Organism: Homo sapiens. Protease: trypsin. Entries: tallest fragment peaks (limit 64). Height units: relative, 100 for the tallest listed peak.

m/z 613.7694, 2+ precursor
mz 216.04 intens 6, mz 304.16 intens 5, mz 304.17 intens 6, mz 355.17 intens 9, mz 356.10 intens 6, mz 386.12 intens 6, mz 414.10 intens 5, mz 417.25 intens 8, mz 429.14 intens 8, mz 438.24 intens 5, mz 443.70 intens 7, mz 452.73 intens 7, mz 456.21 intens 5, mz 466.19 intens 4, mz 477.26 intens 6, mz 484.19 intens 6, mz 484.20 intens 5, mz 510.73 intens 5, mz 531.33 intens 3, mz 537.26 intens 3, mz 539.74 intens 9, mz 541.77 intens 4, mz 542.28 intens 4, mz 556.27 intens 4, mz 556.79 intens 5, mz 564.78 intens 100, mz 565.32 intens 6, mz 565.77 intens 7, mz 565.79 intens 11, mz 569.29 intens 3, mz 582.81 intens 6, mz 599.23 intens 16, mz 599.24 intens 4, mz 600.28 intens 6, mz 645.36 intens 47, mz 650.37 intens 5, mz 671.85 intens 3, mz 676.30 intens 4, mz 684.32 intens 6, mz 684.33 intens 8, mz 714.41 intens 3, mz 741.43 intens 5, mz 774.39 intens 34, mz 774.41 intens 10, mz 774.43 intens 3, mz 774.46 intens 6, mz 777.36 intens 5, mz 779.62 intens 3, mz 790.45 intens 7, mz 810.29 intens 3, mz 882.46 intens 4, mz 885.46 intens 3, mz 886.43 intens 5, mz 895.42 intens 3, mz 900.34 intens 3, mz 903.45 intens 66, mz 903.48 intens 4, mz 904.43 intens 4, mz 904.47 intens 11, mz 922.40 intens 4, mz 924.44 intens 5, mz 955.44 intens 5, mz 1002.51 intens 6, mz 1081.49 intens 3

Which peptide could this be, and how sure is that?
GS(ph)VEEDILER
Conf.: 0.99

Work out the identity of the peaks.
y2 = 304.16, b4-H3PO4 = 355.17, y3 = 417.25, b5-H3PO4 = 484.20, precursor-H3PO4^2+ = 564.78, b6-H3PO4 = 599.23, y5 = 645.36, y6 = 774.39, b7 = 810.29, y7 = 903.45, y8 = 1002.51

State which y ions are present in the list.
y2, y3, y5, y6, y7 and y8.

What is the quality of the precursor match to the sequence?
The m/z calculates to 613.7687, so the error is +1.2 ppm.

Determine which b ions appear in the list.
b7.